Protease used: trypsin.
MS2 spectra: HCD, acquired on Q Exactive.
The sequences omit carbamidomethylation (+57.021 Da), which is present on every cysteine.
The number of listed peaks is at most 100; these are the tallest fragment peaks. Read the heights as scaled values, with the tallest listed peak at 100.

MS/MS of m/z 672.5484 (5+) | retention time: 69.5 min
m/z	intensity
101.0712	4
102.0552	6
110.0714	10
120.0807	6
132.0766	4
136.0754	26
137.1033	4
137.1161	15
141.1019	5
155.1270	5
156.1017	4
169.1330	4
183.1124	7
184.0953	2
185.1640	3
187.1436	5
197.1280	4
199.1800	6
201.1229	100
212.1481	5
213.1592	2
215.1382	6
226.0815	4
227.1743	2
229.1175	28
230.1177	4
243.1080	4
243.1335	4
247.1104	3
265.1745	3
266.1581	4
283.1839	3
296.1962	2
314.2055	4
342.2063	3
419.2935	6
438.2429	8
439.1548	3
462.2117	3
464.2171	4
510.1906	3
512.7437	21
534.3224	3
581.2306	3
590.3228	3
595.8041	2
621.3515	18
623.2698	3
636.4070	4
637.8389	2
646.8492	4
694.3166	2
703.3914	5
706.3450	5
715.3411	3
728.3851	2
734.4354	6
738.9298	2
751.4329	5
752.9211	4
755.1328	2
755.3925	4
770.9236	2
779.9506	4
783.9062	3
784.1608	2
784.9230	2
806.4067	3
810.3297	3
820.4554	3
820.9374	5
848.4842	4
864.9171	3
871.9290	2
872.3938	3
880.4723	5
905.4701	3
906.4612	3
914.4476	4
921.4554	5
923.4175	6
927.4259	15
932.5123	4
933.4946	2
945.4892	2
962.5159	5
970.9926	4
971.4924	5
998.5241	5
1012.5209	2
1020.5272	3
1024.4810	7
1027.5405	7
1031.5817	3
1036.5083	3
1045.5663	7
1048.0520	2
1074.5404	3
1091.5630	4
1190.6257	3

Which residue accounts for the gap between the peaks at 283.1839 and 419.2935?
The two peaks differ by 136.1096; this matches lysine (K) with a heavy SILAC label, residue mass 136.1092.

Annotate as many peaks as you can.
101.0712	imm(Q)
102.0552	imm(E)
110.0714	imm(H)
137.1161	y1-H2O
155.1270	y1
201.1229	a2
229.1175	b2
265.1745	y2-H2O
266.1581	y2-NH3
283.1839	y2
314.2055	a3
342.2063	b3
419.2935	y3
439.1548	int(DEGH)
534.3224	y4
621.3515	y5
734.4354	y6
820.9374	y14++
848.4842	y7
932.5123	y16-H2O++
945.4892	y8-NH3
962.5159	y8
998.5241	y17++
1048.0520	y18++
1074.5404	y9-NH3
1091.5630	y9
1190.6257	y10

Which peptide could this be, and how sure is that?
DLIDEGHAATQLVNQLHDVVVENNLSDK(+8.01)QK(+8.01) (near certain, 99%)